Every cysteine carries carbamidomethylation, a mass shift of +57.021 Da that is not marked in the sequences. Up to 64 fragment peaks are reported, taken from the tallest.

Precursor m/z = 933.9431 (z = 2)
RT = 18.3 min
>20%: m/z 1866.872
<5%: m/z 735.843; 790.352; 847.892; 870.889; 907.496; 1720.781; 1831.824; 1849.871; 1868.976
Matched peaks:
1720.78 b16
1866.87 precursor
Top candidate: YGAHGTSHFYVTQEAAK, 60%

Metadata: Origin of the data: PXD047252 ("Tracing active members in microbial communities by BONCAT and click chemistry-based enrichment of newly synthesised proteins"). Organisms in this study: Saccharomyces cerevisiae and Escherichia coli str. K-12 substr. W3110. Sample details: extract: newly synthesised protein eluate (amino acid-blocked streptavidin beads). Digestion: trypsin. Instrument for these spectra: Bruker Daltonics timsTOF series.